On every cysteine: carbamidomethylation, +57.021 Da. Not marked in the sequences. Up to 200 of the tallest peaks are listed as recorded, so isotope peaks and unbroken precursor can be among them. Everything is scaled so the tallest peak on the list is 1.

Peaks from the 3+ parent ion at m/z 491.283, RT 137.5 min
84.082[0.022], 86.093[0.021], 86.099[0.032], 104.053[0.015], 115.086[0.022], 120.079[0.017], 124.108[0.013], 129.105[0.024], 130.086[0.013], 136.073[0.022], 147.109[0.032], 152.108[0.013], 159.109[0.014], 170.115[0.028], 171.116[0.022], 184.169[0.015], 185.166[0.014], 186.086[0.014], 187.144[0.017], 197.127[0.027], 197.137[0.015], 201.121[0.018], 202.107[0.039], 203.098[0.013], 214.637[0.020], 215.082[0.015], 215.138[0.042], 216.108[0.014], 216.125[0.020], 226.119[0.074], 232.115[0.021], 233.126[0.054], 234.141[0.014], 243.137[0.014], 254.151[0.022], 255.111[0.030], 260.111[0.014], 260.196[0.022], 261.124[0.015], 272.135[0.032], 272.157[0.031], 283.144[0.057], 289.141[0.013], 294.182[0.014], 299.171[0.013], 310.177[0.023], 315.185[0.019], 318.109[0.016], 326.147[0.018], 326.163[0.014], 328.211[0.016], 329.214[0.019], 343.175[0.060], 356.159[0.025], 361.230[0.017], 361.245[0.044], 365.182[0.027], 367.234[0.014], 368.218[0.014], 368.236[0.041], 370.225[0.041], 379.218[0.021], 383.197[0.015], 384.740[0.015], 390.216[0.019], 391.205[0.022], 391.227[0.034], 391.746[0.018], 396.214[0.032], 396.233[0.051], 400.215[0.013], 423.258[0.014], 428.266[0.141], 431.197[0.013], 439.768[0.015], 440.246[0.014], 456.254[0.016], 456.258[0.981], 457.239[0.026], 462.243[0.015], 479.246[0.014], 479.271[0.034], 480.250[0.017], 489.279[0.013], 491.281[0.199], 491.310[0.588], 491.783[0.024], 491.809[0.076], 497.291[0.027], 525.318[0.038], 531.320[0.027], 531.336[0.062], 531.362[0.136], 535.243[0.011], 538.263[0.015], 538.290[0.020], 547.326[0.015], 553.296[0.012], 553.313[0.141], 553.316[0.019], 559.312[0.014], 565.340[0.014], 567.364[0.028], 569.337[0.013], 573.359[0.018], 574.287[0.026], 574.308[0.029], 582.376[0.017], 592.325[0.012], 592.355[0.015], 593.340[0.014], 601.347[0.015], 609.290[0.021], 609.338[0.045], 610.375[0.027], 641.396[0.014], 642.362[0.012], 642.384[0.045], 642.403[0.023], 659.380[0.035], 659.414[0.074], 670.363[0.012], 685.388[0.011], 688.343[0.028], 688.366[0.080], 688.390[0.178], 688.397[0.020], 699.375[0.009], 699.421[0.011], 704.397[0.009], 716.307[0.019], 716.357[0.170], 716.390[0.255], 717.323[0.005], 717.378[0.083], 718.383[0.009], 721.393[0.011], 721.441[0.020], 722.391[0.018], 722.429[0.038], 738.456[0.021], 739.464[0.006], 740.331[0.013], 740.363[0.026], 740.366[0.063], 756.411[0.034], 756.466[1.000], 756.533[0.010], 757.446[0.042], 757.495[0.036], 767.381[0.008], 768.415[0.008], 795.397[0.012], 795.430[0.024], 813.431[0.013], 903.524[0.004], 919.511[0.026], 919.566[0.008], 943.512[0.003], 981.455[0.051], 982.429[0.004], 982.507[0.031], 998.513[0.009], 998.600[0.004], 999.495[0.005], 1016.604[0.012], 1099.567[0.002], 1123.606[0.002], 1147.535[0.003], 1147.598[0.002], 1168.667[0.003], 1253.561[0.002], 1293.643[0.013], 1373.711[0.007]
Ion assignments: 147.11 (y1 +K), 260.20 (y2 +L), 361.25 (y3 +T), 531.36 (y5 +GI), 659.41 (y6 +Q), 756.47 (y7 +P), 919.51 (y8 +Y), 1016.60 (y9 +P), 565.34 (y10++ +I), 272.14 (b2 +DR), 343.18 (b3 +A), 456.26 (b4 +I), 553.31 (b5 +P), 716.36 (b6 +Y), 813.43 (b7 +P), 998.51 (b9 +QG), 129.11 (y1-H2O), 130.09 (y1-NH3), 641.40 (y6-H2O), 642.38 (y6-NH3), 738.46 (y7-H2O), 370.23 (y7-NH3++), 998.60 (y9-H2O), 592.36 (y11-NH3++), 255.11 (b2-NH3), 326.15 (b3-NH3), 795.43 (b7-H2O), 462.24 (b8-H2O++), 981.46 (b9-NH3), 315.19 (a3), 428.27 (a4), 525.32 (a5), 491.28 (precursor+++), 171.12 (GI internal), 186.09 (QG internal), 187.14 (IT-CO internal), 197.13 (IT-H2O internal), 215.14 (IT internal), 226.12 (PQ internal), 233.13 (PY-CO internal), 254.15 (GIT-H2O internal), 261.12 (PY internal), 272.16 (GIT internal), 283.14 (PQG internal), 299.17 (QGI internal), 400.22 (QGIT internal), 84.08 (imm(K-NH3)), 86.10 (imm(L/I)), 136.07 (imm(Y)), 739.46 (y7-H2O isotope)
Ranking:
#1 DRAIPYPQGITLK: 99%
Explained intensity: 53% | Bonds covered: 11 of 12 | Observed mass: 1470.827 Da | Residues whose order the peaks leave open: D1-R2

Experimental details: The biological material was derived from Xenopus laevis. Proteolytic enzyme: trypsin.